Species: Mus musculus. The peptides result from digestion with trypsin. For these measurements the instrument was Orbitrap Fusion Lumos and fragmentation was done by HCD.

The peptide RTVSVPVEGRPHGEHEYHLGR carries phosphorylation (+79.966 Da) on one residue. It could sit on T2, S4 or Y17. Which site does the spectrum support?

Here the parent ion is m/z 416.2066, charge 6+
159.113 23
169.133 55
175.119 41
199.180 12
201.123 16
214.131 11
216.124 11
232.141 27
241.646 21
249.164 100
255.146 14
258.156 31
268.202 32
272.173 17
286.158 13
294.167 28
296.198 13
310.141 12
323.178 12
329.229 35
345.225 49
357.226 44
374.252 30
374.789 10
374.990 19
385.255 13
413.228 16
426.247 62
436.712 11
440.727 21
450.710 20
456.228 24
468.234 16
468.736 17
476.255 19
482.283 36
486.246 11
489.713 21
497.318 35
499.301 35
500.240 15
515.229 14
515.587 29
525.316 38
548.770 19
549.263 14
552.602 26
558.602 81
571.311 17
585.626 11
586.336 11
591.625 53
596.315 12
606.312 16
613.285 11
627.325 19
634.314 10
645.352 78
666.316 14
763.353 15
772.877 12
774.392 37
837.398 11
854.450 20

What is seen for b2 at 258.156 and b3 at 357.226 fits S4 and does not fit T2. Placement on S4 fits y14+++ at 558.602, y15+++ at 591.625 and y5 at 645.352; placement on Y17 does not. S4 bears the modification, and the peptide is RTVS(+79.97)VPVEGRPHGEHEYHLGR.

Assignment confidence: very high
Matched peaks: y1 (175.119); int TV (201.123); y2-H2O (214.131); y2 (232.141); y4++ (241.646); b2 (258.156); int VPV (296.198); y5++ (323.178); a3 (329.229); y3 (345.225); b3 (357.226); b4-H3PO4 (426.247); y7++ (456.228); y4 (482.283); y13+++ (515.587); b5-H3PO4 (525.316); y9++ (549.263); y14+++ (558.602); y15+++ (591.625); y5 (645.352); y11++ (666.316); y13++ (772.877); y6 (774.392); y14++ (837.398)